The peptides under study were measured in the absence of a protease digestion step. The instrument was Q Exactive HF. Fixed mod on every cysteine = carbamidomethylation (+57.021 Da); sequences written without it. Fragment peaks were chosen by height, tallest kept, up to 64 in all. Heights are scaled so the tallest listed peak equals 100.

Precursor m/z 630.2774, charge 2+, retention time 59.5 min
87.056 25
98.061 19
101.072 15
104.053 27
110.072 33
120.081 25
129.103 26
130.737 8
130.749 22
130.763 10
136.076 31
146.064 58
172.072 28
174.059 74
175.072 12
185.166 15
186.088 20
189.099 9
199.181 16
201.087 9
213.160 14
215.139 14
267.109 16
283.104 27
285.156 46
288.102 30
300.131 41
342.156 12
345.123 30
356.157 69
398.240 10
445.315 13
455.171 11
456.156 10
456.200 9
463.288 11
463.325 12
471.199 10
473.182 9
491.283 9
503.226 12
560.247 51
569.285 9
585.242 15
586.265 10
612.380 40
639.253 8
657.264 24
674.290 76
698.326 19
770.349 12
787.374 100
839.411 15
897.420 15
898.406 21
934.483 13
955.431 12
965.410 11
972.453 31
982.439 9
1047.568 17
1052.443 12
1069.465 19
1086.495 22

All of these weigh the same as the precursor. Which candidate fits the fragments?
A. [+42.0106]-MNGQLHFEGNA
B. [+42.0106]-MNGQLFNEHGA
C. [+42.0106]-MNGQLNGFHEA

Choice C, [+42.0106]-MNGQLNGFHEA. Matched ions (b and y): 9 for A, 9 for B and 12 for C.

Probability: 99%
Matched peaks: y7 787.374; y6 674.290; b1 174.059; y3 356.157; a1 146.064; y5 560.247; LNG internal 285.156; NGQ internal 300.131; imm(H) 110.072; y9 972.453; b2 288.102; b3 345.123; NG internal 172.072; imm(M) 104.053; imm(N) 87.056; imm(F) 120.081; y6-NH3 657.264; y10 1086.495; y8-NH3 898.406; GQ internal 186.088; y10-NH3 1069.465; HE internal 267.109; imm(Q) 101.072; y8-H2O 897.420; y4 503.226; GFH internal 342.156; y9-NH3 955.431; y7-NH3 770.349; b4-H2O 455.171; GFHE internal 471.199; b4-NH3 456.156; b5 586.265; NGFH internal 456.200; y2-H2O 201.087; b4 473.182